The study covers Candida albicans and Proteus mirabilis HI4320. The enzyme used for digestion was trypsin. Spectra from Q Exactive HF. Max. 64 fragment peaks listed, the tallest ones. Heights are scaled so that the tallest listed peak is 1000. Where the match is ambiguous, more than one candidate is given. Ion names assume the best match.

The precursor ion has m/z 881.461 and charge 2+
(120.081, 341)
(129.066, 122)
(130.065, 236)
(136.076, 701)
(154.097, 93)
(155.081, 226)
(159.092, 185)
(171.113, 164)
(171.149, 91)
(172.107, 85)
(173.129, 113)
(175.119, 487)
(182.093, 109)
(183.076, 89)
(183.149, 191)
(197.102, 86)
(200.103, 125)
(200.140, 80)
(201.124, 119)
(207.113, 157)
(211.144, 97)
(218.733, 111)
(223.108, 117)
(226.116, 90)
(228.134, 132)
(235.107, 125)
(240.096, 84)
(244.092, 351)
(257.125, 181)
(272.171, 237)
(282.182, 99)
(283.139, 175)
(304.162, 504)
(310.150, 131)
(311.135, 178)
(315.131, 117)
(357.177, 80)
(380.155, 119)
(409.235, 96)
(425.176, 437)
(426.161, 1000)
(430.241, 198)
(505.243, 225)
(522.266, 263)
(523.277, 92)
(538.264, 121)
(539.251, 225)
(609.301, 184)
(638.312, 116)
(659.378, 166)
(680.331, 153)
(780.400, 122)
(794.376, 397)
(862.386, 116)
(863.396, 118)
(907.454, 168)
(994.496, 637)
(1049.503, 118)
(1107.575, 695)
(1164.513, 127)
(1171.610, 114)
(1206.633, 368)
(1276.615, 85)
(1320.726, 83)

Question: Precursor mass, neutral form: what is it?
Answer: By the relation M = (m/z − 1.00728) × 2, M is 1760.907 Da.

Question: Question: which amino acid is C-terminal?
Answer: The residue is arginine (R).

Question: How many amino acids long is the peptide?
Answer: It contains 17 residues.

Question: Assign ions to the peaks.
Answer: 175.119 y1 +R, 522.266 y4 +PYS, 609.301 y5 +S, 680.331 y6 +A, 794.376 y7 +N, 907.454 y8 +I, 994.496 y9 +S, 1107.575 y10 +L, 1206.633 y11 +V, 200.103 b2 +QA, 257.125 b3 +G, 505.243 y4-NH3, 182.093 b2-H2O, 183.076 b2-NH3, 240.096 b3-NH3, 310.150 b4-H2O, 311.135 b4-NH3, 425.176 b5-H2O, 426.161 b5-NH3, 538.264 b6-H2O, 539.251 b6-NH3, 638.312 b7-NH3, 172.107 a2, 129.066 AG internal, 173.129 LS-CO internal, 200.140 IN-CO internal, 201.124 LS internal, 228.134 IN internal, 244.092 GAD internal, 315.131 AGAD internal, 357.177 GADL internal, 136.076 imm Y

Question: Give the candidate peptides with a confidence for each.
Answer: QAGADLVLSINASPYSR [near certain, 99%]

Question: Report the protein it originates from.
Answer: Glutamine-dependent NAD(+) synthetase (nadE, B4EZV9, Proteus mirabilis), residues 160 to 176.

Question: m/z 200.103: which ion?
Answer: Peak at m/z 200.103, assigned b2: the first 2 residues (QA), charge 1+.